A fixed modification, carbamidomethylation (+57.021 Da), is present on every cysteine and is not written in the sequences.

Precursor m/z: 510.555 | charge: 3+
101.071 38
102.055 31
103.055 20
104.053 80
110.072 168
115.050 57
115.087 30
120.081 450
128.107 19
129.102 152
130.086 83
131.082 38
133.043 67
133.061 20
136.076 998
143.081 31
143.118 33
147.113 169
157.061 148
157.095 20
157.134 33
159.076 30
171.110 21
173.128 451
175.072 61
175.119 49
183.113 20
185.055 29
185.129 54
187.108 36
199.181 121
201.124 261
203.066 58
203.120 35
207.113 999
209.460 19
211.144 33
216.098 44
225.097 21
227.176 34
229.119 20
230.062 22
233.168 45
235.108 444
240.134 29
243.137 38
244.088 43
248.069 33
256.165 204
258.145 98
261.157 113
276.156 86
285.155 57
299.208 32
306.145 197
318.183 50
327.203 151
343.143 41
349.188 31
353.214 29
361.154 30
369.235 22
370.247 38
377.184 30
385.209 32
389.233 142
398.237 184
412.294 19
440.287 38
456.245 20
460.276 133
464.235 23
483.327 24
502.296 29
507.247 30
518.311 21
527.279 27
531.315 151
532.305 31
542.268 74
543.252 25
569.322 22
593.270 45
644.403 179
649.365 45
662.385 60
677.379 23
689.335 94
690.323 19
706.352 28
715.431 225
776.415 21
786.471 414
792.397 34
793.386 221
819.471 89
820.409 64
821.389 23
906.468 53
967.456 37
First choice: SDCSLFMFGSHNK, 98%
Mods: only the fixed ones; Elemental formula: C65H96N18O21S2; Residues whose order the peaks leave open: S1-D2, C3-L5, F6-M7, G9-H11
What each peak is: 147.113 y1; 261.157 y2; 131.082 y2^2; 542.268 y5; 689.335 y6; 967.456 y8; 203.066 b2; 129.102 y1-18; 130.086 y1-17; 185.055 b2-18; 175.072 a2; 104.053 immonium M; 110.072 immonium H; 120.081 immonium F; 133.043 immonium C(cam)

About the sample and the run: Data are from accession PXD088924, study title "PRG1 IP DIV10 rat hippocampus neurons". Source organism: Rattus norvegicus. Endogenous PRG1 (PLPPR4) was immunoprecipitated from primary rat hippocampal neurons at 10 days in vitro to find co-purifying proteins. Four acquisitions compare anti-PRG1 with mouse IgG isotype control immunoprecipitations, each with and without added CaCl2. Recorded for this sample: material: primary hippocampal neurons, immunoprecipitate; time: 10 days in vitro. The proteins underwent trypsin digestion. Analysis was carried out on Q Exactive HF-X. These are deconvoluted peaks, so an ion of higher charge, the precursor included, can appear at its 1+ m/z.